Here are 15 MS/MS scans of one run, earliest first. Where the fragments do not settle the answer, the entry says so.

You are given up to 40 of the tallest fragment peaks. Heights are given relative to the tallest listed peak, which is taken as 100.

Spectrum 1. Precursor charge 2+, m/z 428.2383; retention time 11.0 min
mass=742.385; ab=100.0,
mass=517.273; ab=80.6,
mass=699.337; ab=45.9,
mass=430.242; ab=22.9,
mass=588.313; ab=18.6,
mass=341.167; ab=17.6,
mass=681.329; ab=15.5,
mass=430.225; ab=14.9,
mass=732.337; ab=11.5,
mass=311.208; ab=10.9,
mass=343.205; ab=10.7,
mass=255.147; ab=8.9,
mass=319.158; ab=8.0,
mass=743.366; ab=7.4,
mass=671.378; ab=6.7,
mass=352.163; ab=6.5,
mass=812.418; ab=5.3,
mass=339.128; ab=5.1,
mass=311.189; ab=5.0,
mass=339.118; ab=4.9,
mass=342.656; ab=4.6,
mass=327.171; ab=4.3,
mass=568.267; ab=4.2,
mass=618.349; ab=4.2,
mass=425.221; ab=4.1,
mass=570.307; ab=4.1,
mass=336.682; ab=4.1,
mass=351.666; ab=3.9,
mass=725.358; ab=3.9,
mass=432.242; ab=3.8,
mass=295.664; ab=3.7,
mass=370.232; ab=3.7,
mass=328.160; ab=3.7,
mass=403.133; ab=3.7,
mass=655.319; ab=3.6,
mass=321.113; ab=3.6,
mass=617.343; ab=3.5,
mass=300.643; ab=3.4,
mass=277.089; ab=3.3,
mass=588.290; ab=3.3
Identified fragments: 255.147 y(2)-NH3+; 327.171 y(7)-H2O++; 343.205 y(3)+; 430.242 y(4)+; 517.273 y(5)+; 588.313 y(6)+; 725.358 y(8)-NH3+; 742.385 y(8)+
Candidates:
* LAT[Dehydrated]ASSAPR (confidence 90%)

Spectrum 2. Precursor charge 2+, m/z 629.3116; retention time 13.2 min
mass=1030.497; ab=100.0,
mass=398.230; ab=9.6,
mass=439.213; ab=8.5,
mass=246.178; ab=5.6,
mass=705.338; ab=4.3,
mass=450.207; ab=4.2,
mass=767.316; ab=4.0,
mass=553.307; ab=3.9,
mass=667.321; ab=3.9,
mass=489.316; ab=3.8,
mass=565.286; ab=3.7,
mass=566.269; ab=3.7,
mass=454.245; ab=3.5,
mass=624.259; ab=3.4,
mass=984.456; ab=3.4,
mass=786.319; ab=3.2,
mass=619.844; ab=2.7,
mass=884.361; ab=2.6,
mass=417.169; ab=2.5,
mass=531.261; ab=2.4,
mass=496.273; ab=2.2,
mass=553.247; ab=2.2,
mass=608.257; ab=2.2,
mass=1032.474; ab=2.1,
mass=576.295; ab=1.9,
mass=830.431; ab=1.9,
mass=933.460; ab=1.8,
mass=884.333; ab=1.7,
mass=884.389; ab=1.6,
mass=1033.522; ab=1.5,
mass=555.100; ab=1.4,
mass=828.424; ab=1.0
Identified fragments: 246.178 y(2)+; 496.273 y(4)+; 553.307 y(5)+; 565.286 y(10)++; 576.295 b(6)+; 705.338 b(7)+; 933.460 y(8)+; 1030.497 y(9)+
Candidates:
* GAVPGH[Carbamidomethyl]EGSYVK (confidence 70%)

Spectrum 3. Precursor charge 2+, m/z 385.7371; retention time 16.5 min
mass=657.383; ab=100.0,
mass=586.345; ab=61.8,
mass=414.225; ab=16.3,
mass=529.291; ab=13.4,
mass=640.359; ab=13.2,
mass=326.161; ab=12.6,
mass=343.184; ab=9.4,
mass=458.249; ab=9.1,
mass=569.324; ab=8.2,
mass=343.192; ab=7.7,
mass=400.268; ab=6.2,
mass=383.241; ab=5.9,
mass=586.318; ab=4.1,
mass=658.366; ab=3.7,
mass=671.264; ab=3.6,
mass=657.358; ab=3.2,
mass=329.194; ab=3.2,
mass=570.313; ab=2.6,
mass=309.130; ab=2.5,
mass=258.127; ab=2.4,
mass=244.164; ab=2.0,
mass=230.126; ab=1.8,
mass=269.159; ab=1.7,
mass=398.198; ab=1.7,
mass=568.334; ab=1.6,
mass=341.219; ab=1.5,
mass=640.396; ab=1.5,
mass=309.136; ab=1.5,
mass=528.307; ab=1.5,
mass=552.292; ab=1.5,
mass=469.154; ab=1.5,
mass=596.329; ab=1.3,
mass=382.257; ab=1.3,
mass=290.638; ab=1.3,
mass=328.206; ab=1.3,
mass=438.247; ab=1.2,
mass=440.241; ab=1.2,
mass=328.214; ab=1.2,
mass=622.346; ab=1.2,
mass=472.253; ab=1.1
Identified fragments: 329.194 y(3)+; 568.334 y(5)-H2O+; 569.324 y(5)-NH3+; 586.345 y(5)+; 640.359 y(6)-NH3+; 657.383 y(6)+
Candidates:
* IARTT[Dehydrated]AR (confidence 30%)
* IART[Dehydrated]TAR (confidence 20%)
These differ only in where the modification sits.

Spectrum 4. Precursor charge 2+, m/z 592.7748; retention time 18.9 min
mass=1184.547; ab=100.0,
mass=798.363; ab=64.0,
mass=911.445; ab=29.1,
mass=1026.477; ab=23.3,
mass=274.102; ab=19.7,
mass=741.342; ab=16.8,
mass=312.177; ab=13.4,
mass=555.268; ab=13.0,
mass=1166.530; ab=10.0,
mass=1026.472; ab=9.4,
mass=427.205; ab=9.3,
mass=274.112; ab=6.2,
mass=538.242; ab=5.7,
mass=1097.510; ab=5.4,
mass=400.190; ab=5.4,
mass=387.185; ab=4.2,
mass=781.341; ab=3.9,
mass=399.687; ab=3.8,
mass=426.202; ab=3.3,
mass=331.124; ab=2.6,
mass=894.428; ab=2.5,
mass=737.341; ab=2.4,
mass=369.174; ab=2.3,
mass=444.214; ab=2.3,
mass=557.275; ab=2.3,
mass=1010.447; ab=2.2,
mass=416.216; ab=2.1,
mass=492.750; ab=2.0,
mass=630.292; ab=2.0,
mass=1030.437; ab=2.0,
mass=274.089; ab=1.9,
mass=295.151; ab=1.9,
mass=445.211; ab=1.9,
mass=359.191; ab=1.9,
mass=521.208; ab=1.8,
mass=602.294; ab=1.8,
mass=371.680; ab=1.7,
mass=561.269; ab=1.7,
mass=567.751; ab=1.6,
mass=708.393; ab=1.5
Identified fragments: 274.102 b(3)+; 295.151 y(2)-NH3+; 312.177 y(2)+; 359.191 a(4)+; 369.174 b(4)-H2O+; 387.185 b(4)+; 399.687 y(6)++; 416.216 a(5)+; 426.202 b(5)-H2O+; 427.205 y(3)+; 444.214 b(5)+; 538.242 y(4)-NH3+; 555.268 y(4)+; 602.294 a(6)+; 630.292 b(6)+; 741.342 y(5)+; 781.341 y(6)-NH3+; 798.363 y(6)+; 894.428 y(7)-NH3+; 911.445 y(7)+; 1010.447 b(9)+; 1026.477 y(8)+; 1097.510 y(9)+; 1184.547 parent+
Candidates:
* SADLGWQDHR (confidence 99%)

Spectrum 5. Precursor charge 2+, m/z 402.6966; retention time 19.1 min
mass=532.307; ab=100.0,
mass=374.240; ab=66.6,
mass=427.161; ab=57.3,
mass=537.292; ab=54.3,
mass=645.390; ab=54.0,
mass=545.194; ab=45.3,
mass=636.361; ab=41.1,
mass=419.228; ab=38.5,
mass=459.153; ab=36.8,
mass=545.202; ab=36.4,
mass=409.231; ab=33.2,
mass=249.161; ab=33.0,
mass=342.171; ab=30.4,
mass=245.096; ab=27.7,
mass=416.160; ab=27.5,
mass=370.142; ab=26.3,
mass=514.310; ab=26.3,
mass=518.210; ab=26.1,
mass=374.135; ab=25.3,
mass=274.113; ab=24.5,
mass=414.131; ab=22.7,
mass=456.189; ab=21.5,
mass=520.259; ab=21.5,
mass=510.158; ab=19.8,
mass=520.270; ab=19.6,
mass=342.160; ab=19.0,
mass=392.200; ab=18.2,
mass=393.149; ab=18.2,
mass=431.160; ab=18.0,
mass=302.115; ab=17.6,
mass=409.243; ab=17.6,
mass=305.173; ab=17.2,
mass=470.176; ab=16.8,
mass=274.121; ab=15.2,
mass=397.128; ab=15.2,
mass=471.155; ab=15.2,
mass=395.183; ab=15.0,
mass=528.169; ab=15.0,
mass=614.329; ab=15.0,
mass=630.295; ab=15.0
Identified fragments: no ion series assigned
Candidates: unassigned

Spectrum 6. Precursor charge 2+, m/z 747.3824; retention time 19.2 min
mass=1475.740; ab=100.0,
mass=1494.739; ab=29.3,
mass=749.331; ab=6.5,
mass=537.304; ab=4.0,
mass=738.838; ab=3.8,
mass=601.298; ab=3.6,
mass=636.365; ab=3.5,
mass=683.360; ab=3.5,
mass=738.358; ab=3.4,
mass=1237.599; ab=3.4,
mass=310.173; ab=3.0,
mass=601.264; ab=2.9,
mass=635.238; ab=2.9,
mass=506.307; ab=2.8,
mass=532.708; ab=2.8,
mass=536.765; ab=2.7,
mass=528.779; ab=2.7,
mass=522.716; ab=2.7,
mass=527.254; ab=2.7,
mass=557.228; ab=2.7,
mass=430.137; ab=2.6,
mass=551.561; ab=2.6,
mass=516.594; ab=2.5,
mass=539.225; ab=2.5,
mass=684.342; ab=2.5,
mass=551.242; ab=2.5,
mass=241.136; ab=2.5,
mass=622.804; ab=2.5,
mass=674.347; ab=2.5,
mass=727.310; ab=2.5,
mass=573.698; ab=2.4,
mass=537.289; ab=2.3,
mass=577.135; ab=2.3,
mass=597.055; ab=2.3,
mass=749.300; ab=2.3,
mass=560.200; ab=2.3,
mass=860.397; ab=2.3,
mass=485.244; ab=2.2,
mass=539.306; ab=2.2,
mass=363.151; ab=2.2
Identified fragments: 310.173 y(2)+; 527.254 b(11)-H2O++; 537.304 y(5)+; 601.298 b(6)+; 636.365 y(6)+; 674.347 y(13)-H2O++; 683.360 y(13)++; 1237.599 y(12)+
Candidates:
* QKSDAAQEVGGIYK (confidence 85%)

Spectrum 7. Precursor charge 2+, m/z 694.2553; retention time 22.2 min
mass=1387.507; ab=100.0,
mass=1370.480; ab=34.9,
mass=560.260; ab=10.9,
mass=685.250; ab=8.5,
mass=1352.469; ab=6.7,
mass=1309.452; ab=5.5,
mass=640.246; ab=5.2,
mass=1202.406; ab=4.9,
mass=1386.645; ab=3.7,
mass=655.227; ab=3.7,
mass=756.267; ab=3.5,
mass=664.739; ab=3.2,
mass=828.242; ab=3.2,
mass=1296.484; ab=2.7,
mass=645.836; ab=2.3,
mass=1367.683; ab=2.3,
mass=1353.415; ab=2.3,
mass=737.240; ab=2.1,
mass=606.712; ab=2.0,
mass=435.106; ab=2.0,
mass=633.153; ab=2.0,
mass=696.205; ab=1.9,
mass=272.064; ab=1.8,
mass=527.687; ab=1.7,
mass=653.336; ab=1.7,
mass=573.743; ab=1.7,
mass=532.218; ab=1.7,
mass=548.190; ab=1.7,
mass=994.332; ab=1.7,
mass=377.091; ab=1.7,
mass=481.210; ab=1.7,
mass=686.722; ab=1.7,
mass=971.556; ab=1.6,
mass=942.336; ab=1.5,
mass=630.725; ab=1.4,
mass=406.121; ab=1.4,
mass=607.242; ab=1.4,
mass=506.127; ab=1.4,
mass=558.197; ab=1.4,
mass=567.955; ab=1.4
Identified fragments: no ion series assigned
Candidates: no confident match

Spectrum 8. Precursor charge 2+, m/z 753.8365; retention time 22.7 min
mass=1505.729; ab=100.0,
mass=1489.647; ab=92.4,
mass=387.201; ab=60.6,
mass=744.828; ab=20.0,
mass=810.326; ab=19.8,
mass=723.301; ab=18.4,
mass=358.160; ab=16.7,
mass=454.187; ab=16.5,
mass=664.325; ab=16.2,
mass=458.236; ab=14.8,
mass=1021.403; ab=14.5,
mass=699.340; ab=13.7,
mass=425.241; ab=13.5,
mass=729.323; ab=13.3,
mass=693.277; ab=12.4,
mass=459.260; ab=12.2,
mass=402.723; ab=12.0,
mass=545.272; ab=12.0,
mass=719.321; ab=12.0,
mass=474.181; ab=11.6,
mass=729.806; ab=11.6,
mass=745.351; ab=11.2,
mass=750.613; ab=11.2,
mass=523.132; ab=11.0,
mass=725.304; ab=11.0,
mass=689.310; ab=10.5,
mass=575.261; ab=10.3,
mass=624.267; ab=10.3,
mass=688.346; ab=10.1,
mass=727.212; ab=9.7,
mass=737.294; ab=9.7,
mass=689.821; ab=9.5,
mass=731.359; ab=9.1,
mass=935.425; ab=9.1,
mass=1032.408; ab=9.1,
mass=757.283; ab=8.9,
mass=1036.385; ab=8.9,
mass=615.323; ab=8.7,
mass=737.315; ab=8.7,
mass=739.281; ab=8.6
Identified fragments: 358.160 b(3)+; 387.201 y(3)+; 458.236 y(4)+; 545.272 y(5)+; 575.261 y(11)++; 689.310 y(13)++; 699.340 y(7)+; 737.294 b(6)+; 744.828 parent-H2O++
Candidates:
* EVEIEDAPGSAPDR and a sodium ion in place of a proton (+21.982 Da), position not fixed by the fragments (confidence 90%)

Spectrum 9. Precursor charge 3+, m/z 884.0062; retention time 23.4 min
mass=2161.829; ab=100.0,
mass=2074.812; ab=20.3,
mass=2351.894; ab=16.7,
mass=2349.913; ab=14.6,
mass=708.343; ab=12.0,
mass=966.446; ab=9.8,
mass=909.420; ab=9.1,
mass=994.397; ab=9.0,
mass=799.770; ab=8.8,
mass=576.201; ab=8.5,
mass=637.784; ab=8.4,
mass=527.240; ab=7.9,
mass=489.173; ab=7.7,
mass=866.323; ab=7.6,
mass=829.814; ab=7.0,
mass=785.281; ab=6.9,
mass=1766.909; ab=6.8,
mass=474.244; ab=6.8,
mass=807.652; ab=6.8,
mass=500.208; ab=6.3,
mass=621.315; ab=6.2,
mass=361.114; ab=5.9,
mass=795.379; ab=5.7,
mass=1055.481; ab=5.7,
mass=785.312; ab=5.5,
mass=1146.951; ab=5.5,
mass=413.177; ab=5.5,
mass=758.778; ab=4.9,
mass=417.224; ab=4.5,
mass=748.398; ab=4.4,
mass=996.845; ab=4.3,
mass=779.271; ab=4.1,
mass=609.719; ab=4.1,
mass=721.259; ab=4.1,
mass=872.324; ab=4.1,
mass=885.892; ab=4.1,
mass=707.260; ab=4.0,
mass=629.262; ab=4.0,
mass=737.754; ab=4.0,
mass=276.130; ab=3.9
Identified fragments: 417.224 y(4)+; 474.244 y(5)+; 489.173 b(6)+; 527.240 y(12)++; 576.201 b(7)+; 621.315 y(6)+; 708.343 y(7)+; 795.379 y(8)+; 807.652 y(27)+++; 909.420 y(10)+; 966.446 y(11)+; 994.397 y(22)++; 1146.951 y(25)++; 2074.812 y(23)+; 2161.829 y(24)+; 2349.913 y(26)+
Candidates:
* GGDAGMSSGGGDEYGGGYSGGGSSFGGGQR + a sodium ion in place of a proton (+21.982 Da) (site open) (confidence 40%)

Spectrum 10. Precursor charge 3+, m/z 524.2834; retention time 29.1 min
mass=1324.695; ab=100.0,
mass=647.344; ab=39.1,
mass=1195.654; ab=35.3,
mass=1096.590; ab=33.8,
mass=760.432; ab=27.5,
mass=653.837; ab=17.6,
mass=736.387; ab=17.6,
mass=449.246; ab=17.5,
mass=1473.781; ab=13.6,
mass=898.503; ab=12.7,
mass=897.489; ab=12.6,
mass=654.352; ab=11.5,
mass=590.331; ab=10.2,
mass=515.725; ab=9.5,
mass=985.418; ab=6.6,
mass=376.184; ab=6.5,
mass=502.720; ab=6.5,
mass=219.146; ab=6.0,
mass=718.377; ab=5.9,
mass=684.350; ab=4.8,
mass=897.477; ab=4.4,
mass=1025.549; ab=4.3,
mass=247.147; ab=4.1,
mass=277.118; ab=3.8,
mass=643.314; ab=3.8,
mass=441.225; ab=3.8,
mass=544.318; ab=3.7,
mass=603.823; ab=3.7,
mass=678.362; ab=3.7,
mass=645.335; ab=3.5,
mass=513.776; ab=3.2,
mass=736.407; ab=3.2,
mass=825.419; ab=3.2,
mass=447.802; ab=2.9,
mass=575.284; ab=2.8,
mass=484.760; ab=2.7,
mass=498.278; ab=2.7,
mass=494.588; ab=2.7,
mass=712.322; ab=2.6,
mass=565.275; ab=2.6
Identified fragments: 219.146 a(2)+; 247.147 b(2)+; 277.118 FE internal; 376.184 b(3)+; 449.246 y(8)++; 590.331 y(5)+; 647.344 y(6)+; 653.837 y(12)-H2O++; 736.387 y(13)++; 760.432 y(7)+; 897.489 y(8)+; 1025.549 y(9)+; 1096.590 y(10)+; 1195.654 y(11)+; 1324.695 y(12)+
Candidates:
* VFEVAQHLGQSTVR (confidence 99%)

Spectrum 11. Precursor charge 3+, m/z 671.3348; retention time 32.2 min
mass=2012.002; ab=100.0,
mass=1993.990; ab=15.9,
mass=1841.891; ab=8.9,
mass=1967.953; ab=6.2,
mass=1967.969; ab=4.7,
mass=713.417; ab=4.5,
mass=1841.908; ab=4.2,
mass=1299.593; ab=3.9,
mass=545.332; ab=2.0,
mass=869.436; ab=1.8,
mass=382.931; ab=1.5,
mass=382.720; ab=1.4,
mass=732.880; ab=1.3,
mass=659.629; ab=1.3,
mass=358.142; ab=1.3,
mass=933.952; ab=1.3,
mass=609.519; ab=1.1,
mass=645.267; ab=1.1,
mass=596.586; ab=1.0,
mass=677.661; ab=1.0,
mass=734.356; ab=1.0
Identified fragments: 545.332 y(5)+; 713.417 y(7)+; 732.880 y(14)++; 734.356 b(14)++; 1299.593 b(12)+; 1841.891 y(17)+; 2012.002 parent+
Candidates:
* AVFTEQALESGKPAAVVEK with a calcium ion in place of two protons (+37.947 Da); the site is not settled (confidence 40%)

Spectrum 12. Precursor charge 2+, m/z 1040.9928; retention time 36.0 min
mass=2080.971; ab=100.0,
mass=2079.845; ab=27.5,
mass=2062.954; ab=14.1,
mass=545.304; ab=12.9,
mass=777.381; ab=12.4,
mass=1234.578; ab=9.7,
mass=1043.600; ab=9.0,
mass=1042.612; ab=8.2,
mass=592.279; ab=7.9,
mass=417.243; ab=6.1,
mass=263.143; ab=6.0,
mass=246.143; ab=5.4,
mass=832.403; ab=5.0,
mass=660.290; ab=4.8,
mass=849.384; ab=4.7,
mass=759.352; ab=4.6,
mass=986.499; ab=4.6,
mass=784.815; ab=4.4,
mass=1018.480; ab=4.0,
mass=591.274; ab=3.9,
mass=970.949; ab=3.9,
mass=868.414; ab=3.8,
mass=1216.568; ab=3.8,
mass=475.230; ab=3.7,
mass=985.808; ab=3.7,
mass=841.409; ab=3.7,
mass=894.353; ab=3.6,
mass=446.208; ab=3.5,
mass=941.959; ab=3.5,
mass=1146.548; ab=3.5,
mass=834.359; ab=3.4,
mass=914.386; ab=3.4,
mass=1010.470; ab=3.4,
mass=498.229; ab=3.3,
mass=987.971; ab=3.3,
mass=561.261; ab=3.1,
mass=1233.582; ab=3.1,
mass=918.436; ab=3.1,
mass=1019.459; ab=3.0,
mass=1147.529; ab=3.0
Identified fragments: 545.304 y(5)+; 591.274 b(6)+; 660.290 b(7)-H2O+; 759.352 b(8)-H2O+; 777.381 b(8)+; 832.403 y(8)+; 868.414 y(17)-NH3++; 1018.480 y(10)+; 1146.548 y(11)+; 1216.568 y(12)-NH3+; 1233.582 y(12)+; 2080.971 parent+
Candidates:
* AAGEYVSVASQADSEAADLAR (confidence 90%)

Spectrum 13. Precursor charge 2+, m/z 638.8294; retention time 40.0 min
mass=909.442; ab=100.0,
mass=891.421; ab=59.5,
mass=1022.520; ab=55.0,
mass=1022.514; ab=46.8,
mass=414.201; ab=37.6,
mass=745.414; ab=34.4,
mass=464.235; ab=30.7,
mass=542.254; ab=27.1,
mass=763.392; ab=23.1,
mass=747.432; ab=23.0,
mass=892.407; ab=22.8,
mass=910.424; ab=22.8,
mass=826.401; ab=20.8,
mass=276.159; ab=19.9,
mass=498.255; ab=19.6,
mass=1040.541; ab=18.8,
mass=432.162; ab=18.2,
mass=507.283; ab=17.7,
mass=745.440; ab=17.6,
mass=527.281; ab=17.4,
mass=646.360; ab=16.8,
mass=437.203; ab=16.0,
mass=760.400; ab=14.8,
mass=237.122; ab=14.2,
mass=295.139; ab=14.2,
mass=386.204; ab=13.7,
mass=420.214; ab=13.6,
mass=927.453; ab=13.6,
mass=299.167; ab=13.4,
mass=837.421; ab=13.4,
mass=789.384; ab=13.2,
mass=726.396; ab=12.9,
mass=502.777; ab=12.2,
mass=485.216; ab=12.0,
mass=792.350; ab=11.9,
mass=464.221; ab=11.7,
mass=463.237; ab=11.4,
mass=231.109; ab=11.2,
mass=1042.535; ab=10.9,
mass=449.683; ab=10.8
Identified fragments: 237.122 y(2)+; 299.167 b(3)+; 386.204 AVTN internal; 527.281 PTNTL internal; 763.392 y(7)+; 826.401 b(8)+; 909.442 b(9)-H2O+; 910.424 b(9)-NH3+; 927.453 b(9)+; 1022.520 b(10)-H2O+; 1040.541 b(10)+
Candidates:
* QAVTNPTNTLFA (confidence 90%)

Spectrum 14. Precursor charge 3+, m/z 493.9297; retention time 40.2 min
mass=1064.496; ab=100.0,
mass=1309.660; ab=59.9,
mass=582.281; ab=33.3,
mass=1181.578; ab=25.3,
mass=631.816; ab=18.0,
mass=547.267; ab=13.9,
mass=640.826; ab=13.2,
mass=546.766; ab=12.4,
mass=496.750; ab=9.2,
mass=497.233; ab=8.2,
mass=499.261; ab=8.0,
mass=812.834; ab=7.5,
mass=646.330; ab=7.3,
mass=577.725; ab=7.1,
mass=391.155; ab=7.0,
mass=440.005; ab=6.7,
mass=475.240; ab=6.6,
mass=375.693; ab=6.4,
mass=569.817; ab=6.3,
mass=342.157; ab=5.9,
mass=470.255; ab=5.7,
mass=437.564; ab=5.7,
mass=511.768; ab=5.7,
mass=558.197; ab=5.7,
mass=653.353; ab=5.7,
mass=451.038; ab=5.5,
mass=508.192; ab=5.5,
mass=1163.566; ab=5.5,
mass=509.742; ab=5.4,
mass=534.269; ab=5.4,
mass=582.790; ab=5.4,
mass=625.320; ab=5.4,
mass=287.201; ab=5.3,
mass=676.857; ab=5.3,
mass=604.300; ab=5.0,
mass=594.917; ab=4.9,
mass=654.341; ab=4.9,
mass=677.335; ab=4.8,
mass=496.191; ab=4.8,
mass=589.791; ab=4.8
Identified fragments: 631.816 y(11)-NH3++; 677.335 y(6)+
Candidates:
* VTNGRFKGGWTTR (confidence 35%)

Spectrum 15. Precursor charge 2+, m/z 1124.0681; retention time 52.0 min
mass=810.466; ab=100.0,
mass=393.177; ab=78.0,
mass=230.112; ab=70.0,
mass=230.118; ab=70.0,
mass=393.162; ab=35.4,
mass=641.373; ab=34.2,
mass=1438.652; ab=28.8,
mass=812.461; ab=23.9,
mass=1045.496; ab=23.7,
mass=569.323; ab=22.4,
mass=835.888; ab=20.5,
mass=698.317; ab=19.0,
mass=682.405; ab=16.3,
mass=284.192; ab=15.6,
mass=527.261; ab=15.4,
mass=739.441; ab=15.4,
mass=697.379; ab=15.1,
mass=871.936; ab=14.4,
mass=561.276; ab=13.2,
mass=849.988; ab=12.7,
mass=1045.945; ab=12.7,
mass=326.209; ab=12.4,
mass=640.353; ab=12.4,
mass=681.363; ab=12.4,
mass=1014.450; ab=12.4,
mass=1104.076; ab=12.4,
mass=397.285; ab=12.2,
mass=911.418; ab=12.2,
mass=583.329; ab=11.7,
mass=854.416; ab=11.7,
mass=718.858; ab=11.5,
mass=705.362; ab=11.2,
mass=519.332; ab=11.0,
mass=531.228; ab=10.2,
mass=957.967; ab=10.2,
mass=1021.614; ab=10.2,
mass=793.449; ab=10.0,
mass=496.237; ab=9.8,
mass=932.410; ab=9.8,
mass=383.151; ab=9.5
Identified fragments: 230.112 y(2)+; 284.192 b(3)+; 393.177 y(3)+; 397.285 b(4)+; 640.353 b(6)+; 697.379 b(7)+; 793.449 b(8)-NH3+; 810.466 b(8)+; 854.416 y(7)+; 911.418 y(8)+
Candidates:
* VALLQDGIPLNDSGNYAIYPN (confidence 90%)

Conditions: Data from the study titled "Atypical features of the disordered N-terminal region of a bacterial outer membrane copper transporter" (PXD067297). Sample from Caulobacter vibrioides NA1000. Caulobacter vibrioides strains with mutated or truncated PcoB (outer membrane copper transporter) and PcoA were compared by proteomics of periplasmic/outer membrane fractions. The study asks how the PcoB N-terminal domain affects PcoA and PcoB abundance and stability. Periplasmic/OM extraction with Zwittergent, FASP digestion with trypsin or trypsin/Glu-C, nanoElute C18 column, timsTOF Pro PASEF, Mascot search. Sample details: strain: NA1000; medium: PYE. Digestion was done with trypsin. The experiment used timsTOF Pro as its mass spectrometer.